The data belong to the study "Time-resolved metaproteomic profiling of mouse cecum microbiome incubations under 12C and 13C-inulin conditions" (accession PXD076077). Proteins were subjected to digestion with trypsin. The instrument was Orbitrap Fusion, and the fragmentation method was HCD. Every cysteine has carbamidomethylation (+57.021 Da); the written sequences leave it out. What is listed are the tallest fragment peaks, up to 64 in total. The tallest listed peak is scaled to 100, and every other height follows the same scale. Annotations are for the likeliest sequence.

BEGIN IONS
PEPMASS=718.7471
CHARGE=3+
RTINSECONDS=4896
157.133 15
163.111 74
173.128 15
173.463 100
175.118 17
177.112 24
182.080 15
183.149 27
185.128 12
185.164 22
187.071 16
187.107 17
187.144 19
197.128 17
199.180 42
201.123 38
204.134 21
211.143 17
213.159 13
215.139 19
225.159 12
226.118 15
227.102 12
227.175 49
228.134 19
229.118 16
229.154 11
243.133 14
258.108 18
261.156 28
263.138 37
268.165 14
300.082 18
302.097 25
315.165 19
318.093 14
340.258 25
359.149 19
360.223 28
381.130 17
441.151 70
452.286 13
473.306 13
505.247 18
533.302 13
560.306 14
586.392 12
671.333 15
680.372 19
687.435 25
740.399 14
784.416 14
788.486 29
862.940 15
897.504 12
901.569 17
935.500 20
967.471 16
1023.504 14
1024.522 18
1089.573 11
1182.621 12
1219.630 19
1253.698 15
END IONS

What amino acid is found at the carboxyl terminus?
Lysine (K).

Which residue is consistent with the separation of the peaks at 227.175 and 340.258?
The distance between the peaks is 113.083, which fits the residue mass of leucine or isoleucine (L/I), 113.084.

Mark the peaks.
261.16 y_2, 360.22 y_3, 473.31 y_4, 586.39 y_5, 687.44 y_6, 788.49 y_7, 901.57 y_8, 227.18 b_2, 340.26 b_3, 1182.62 b_11, 199.18 a_2, 258.11 internal GEA

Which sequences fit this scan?
  LLIIAEDVEGEALTTLIVNK, probability 0.99

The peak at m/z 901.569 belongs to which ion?
At m/z 901.569: y_8, corresponding to the last 8 residues (LTTLIVNK), charge 1+.

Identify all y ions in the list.
y2, y3, y4, y5, y6, y7 and y8.